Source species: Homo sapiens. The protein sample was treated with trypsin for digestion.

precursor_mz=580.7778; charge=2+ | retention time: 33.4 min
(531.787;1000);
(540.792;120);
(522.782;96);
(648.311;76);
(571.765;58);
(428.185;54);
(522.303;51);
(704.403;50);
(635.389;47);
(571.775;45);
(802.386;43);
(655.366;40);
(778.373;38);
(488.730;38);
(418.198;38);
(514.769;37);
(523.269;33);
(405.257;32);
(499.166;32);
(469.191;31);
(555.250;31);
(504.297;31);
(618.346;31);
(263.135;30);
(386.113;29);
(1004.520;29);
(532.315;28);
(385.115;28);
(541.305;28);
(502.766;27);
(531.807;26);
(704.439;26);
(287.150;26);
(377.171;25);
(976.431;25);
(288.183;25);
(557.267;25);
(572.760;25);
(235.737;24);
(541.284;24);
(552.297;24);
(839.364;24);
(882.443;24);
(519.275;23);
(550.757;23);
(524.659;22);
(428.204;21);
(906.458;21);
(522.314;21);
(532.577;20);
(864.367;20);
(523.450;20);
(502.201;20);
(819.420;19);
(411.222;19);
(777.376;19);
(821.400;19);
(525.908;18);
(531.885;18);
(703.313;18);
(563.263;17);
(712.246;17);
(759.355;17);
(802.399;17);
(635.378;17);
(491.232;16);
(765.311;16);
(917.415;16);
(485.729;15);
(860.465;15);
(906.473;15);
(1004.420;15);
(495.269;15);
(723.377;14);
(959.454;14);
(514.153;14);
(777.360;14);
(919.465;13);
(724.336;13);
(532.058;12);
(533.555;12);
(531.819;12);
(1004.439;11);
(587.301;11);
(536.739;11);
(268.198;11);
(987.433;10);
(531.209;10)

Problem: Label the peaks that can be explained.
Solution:
prec-H3PO4^2	531.787
b4-H3PO4	428.185
y4	522.303
y6-H3PO4	704.403
y5	635.389
prec-H2O^2	571.775
y6	802.386
y4-H2O	504.297
b7	839.364
y7	917.415
y8-H3PO4	906.473
y8	1004.439
y8-NH3	987.433

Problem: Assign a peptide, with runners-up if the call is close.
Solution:
1. RSDS[+79.9663]LLSFR	confident

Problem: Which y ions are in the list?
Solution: y4, y5, y6, y7 and y8.